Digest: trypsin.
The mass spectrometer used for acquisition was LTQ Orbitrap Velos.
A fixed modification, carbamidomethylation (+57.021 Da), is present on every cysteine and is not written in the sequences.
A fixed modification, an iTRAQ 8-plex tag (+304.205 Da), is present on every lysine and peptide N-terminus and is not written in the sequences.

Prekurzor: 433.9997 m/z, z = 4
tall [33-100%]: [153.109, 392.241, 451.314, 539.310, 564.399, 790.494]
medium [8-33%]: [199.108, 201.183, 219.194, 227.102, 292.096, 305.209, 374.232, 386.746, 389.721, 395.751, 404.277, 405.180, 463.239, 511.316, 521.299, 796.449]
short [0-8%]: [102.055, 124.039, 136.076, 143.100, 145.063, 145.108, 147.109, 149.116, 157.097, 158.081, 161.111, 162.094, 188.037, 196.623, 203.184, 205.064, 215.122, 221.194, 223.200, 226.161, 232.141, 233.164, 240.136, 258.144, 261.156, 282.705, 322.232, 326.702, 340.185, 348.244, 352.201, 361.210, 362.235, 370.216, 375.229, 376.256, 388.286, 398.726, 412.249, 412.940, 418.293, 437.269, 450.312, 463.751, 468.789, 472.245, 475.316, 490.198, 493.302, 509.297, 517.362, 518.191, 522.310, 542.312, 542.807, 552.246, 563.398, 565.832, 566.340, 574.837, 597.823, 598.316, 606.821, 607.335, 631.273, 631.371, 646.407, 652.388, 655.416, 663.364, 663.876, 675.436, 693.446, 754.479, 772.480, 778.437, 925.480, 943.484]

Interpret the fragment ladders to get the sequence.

Precursor at m/z 433.9997 and 4+, hence neutral mass 1731.970 Da.

We read the y series from the C-terminus, starting from water plus a proton (19.018):
y1 451.314: +432.296 = K(+304.21)
y2 564.399: +113.085 = L/I
y3 693.446: +129.047 = E
y4 790.494: +97.048 = P
Remaining mass between the last y ion and MH+: 942.48 = a gap that this step does not resolve

The b ladder begins at 1.007 (a proton) and is read from the N-terminus:
b1 392.241: +391.234 = S with the terminal +304.21
b2 539.310: +147.069 = F
b3 652.388: +113.078 = L/I
b5 796.449: +144.061 = tentatively G + S, order unknown
b6 943.484: +147.035 = M(+15.99)

Result: SFL[144.061 Da]M[Oxidation]PELK, incomplete where a mass is shown. L = Leu or Ile.

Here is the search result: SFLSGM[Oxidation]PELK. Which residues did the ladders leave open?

SG accounts for the 144.061 gap (calc. 144.053).
Total: 1731.969 Da calculated, 1731.970 Da from the precursor.

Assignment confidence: firm
Labelled peaks:
* 102.055 = imm E
* 199.108 = int. PE-CO
* 205.064 = int. GM[Oxidation]
* 226.161 = y1++
* 227.102 = int. PE
* 233.164 = int. FL-CO
* 258.144 = int. LSG
* 261.156 = int. FL
* 282.705 = y2++
* 292.096 = int. SGM[Oxidation]
* 305.209 = whole tag
* 340.185 = int. PEL
* 386.746 = y4-H2O++
* 392.241 = b1
* 395.751 = y4++
* 405.180 = int. LSGM[Oxidation]
* 451.314 = y1
* 511.316 = a2
* 521.299 = b2-H2O
* 539.310 = b2
* 564.399 = y2
* 652.388 = b3
* 675.436 = y3-H2O
* 693.446 = y3
* 772.480 = y4-H2O
* 778.437 = b5-H2O
* 790.494 = y4
* 796.449 = b5
* 925.480 = b6-H2O
* 943.484 = b6